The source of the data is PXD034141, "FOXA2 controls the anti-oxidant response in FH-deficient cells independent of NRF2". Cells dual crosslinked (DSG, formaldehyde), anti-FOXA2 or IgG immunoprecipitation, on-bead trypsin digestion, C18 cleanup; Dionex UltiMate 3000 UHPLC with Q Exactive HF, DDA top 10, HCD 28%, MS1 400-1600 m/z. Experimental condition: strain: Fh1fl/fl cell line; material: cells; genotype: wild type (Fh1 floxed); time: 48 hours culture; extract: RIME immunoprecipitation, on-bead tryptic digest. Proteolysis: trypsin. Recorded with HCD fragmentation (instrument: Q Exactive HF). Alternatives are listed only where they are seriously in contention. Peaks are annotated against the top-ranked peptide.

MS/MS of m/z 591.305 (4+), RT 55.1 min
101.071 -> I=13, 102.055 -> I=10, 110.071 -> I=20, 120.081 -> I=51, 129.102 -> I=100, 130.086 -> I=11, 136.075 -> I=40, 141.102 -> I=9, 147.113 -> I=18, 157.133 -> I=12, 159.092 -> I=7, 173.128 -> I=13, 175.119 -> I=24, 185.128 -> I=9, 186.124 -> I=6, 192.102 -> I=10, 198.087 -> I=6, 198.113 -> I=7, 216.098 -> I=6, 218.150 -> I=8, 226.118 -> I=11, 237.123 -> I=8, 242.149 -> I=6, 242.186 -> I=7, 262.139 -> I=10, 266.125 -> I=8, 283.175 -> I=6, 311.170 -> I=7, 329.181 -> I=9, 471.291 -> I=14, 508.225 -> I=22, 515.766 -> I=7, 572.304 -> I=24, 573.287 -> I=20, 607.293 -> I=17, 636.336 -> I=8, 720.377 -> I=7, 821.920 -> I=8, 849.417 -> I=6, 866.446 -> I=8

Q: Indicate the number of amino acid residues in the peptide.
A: A total of 19 residues.

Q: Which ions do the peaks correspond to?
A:
175.119	y1
515.766	y9^2+
572.304	y10^2+
636.336	y11^2+
821.920	y13^2+
266.125	b2
508.225	b4
607.293	b5
720.377	b6
849.417	b7
101.071	Imm-Q
102.055	Imm-E
110.071	Imm-H

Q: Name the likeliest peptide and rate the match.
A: HQNQVLEK(glut)QLAALREEADR, high, 90%

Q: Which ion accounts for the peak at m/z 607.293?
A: At m/z 607.293: b5, corresponding to the first 5 residues (HQNQV), charge 1+.